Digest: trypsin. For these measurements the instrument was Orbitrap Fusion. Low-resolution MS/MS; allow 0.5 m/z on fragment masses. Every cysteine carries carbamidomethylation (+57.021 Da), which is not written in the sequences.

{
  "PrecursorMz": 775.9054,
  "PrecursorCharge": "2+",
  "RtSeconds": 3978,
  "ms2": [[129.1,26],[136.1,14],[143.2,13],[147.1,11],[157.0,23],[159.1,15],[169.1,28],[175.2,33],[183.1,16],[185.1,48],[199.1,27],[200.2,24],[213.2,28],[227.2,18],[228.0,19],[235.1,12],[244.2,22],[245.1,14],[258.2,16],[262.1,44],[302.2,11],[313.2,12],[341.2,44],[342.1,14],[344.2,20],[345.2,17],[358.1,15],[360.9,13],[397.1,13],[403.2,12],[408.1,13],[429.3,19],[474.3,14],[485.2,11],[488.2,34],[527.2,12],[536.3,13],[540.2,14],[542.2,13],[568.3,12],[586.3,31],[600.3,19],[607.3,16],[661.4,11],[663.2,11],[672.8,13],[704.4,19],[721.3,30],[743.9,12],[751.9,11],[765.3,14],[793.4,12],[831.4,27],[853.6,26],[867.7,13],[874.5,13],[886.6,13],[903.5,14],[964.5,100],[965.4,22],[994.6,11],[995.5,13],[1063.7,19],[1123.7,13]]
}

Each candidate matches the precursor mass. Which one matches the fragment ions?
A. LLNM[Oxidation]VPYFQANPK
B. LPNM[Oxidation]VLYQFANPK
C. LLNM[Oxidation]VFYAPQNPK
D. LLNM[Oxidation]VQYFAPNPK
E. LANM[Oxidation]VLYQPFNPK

A: LLNM[Oxidation]VPYFQANPK. Matches (b and y ions) = 13 for A, 7 for B, 9 for C, 9 for D and 4 for E.

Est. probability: 0.99
Identified fragments:
129.1  y1-H2O
136.1  imm(Y)
147.1  y1
199.1  a2
227.2  b2
244.2  y2
313.2  a3
341.2  b3
358.1  y3
429.3  y4
488.2  b4
704.4  y6
964.5  y8
965.4  y8 iso1
994.6  b8
1063.7  y9